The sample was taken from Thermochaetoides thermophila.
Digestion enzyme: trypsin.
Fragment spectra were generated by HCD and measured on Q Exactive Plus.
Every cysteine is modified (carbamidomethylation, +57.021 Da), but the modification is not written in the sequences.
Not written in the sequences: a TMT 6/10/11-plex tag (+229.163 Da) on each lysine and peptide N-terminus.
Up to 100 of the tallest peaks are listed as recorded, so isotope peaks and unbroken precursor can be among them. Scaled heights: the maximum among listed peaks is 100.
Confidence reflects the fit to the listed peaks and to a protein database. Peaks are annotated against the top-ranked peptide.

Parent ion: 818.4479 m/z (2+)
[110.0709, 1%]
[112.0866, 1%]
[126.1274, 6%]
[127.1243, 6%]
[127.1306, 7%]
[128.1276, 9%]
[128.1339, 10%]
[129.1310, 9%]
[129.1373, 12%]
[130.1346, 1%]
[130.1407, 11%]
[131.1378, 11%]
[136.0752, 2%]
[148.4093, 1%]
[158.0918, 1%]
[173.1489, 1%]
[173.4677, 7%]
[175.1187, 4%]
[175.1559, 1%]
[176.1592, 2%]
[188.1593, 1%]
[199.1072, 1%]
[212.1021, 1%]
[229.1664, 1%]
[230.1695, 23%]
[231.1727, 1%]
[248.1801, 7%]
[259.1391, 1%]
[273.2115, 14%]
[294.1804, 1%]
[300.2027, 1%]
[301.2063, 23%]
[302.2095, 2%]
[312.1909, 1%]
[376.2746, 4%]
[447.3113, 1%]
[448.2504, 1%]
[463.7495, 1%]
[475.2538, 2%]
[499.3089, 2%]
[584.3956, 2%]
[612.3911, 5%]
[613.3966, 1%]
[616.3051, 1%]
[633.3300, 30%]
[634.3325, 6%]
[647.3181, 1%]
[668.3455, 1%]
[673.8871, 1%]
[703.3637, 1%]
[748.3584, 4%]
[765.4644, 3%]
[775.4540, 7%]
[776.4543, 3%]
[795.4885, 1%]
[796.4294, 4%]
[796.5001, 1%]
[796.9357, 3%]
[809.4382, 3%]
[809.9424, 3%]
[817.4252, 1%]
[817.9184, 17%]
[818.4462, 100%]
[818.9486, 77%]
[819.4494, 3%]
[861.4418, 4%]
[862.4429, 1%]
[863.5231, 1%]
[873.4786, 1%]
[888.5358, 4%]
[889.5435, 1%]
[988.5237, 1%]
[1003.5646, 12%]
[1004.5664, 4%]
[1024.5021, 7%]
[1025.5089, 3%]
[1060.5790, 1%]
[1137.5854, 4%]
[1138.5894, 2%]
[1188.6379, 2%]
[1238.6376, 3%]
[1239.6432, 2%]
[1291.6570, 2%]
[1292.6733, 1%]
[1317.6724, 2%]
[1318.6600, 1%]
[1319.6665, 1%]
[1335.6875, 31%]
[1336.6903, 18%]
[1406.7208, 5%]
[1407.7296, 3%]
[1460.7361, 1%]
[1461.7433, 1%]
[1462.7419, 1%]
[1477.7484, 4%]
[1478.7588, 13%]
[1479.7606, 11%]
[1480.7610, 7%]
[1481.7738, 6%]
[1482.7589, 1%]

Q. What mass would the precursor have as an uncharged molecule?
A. Computed: 1634.881 Da. Method: (m/z − 1.00728) × 2.

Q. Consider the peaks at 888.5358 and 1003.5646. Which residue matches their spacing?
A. The gap equals 115.0288 and corresponds to aspartate (D), which has a residue mass of 115.0269.

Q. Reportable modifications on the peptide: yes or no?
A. No modification to report.

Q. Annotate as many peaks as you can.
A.
y1 +R	175.12
y4 +TAT	448.25
y6 +GQ	633.33
y7 +D	748.36
y8 +I	861.44
y9 +Y	1024.50
y10 +L	1137.59
y11 +T	1238.64
y12 +P	1335.69
y12²⁺	668.35
b1 +A	301.21
b3 +PT	499.31
b4 +L	612.39
b5 +Y	775.45
b6 +I	888.54
b7 +D	1003.56
b8 +G	1060.58
b9 +Q	1188.64
y1-NH3	158.09
y2-NH3	259.14
y6-NH3	616.31
y12-H2O	1317.67
a1	273.21
a4	584.40
precursor-H2O²⁺	809.44
precursor²⁺	818.45
PT internal	199.11
PTL-H2O internal	294.18
PTL internal	312.19
PTLY internal	475.25
PTLYID internal	703.36
R-NH3 immonium	112.09
Y immonium	136.08
tag ion	230.17
reporter	126.13
reporter	127.12
reporter	127.13
reporter	128.13
reporter	128.13
reporter	129.13
reporter	129.14
reporter	130.13
reporter	130.14
reporter	131.14
tag ion 13C	231.17
b1 13C	302.21
b4 13C	613.40
y6 13C	634.33
b5 13C	776.45
precursor-H2O²⁺ 13C	809.94
precursor²⁺ 13C	818.95
precursor²⁺ 13C2	819.45
y8 13C	862.44
b6 13C	889.54
b7 13C	1004.57
y9 13C	1025.51
y10 13C	1138.59
y11 13C	1239.64
y12 13C	1336.69

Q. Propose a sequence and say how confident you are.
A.
#1 APTLYIDGQTATR	near certain, 99%

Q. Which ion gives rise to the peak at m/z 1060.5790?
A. That peak, m/z 1060.5790, is b8: the first 8 residues (APTLYIDG), charge 1+.

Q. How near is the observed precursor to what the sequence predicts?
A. Error -1.1 ppm vs. calculated m/z 818.4488.

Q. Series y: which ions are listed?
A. y1, y4, y6, y7, y8, y9, y10, y11 and y12.